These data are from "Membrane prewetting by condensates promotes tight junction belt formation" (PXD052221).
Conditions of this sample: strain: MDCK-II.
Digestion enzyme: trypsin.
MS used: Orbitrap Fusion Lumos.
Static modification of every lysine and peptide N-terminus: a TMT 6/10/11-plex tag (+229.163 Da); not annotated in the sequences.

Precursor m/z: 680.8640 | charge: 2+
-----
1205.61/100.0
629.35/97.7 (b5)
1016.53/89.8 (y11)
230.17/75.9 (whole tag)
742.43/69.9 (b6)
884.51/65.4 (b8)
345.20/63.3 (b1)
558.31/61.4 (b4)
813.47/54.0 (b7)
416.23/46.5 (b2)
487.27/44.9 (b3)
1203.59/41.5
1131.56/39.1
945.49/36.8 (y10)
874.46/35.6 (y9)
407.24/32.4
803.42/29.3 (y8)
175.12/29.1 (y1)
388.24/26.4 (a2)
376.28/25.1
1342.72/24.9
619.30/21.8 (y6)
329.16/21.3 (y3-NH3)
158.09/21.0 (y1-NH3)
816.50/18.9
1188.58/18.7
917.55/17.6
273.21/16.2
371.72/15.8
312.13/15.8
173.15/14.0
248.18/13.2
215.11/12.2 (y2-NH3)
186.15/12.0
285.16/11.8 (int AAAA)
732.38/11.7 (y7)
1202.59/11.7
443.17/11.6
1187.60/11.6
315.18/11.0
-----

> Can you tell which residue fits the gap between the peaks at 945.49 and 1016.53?
Gap: 71.04 | Match: alanine (A) | Residue mass: 71.04

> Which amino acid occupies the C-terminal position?
R, that is, arginine.

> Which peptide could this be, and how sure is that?
1. DAAAALAAMNGR	99%

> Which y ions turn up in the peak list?
y1, y6, y7, y8, y9, y10 and y11.

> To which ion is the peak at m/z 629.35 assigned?
The identity of the m/z 629.35 peak is b5: the first 5 residues (DAAAA), charge 1+.